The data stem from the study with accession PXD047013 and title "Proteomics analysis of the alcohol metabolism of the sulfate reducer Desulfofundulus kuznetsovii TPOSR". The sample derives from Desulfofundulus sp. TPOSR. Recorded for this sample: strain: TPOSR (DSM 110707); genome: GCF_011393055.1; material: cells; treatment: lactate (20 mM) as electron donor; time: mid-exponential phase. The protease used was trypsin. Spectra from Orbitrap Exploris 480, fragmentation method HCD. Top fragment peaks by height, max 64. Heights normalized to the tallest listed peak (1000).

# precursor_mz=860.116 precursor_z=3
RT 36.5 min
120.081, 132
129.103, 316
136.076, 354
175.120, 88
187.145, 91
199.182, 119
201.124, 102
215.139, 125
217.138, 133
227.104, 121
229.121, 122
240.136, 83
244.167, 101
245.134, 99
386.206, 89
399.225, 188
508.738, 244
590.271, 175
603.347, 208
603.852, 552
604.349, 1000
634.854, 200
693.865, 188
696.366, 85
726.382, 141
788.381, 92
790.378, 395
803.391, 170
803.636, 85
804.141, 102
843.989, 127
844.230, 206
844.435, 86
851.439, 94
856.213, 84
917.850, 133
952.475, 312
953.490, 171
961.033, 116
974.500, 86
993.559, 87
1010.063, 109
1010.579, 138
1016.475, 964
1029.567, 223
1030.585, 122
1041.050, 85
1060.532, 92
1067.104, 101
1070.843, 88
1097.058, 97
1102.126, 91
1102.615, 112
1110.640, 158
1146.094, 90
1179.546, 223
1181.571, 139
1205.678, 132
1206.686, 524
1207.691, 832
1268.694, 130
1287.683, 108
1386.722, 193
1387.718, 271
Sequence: MLLEKTIAEVGTLYPEPM[Oxidation]AEAQK
P(correct): 0.60
Observed mass: 2577.326 Da
Peak annotations:
* 790.38 = y7
* 1016.48 = y9
* 508.74 = y9 2+
* 1179.55 = y10
* 590.27 = y10 2+
* 245.13 = b2
* 1029.57 = b9
* 129.10 = y1-H2O
* 229.12 = y4-H2O 2+
* 726.38 = y7-CH4SO
* 952.48 = y9-CH4SO
* 1110.64 = b10-H2O
* 1268.69 = b12-H2O
* 634.85 = b12-H2O 2+
* 217.14 = a2
* 136.08 = imm(Y)